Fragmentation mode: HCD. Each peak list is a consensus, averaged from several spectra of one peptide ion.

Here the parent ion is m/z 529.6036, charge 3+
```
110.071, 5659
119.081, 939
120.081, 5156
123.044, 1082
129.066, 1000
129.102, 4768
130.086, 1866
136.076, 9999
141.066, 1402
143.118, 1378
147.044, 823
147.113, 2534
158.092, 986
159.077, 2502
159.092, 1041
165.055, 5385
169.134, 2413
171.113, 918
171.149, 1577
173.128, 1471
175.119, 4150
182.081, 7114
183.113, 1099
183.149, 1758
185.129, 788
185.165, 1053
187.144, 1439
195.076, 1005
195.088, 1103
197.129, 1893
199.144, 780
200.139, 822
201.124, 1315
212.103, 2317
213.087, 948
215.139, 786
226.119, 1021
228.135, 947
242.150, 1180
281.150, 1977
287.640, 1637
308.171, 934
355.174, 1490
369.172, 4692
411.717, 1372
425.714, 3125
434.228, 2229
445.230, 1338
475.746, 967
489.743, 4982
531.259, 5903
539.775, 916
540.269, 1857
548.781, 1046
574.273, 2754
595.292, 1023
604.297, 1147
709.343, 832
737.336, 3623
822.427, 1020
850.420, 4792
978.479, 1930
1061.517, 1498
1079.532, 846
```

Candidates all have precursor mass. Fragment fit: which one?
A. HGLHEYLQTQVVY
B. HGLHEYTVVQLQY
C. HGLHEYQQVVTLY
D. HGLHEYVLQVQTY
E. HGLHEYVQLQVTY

The peptide is HGLHEYLQTQVVY (A). b and y ions matched: 16 for A, 8 for B, 8 for C, 8 for D and 8 for E.

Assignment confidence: 0.99
Interpreted peaks: immonium Y 136.076; y1 182.081; b9-H2O^2+ 531.259; immonium H 110.071; b8^2+ 489.743; b7 850.420; b6^2+ 369.172; b6 737.336; b7^2+ 425.714; b5 574.273; y2 281.150; b8 978.479; b9^2+ 540.269; b5^2+ 287.640; VV-CO internal 171.149; b9-H2O 1061.517; GL-CO internal 143.118; b4 445.230; LQ internal 242.150; b10^2+ 604.297; b2 195.088; b10-H2O^2+ 595.292; a7 822.427; QV internal 228.135; b3 308.171; GL internal 171.113; b9 1079.532; a6 709.343; QV-CO internal 200.139; VV internal 199.144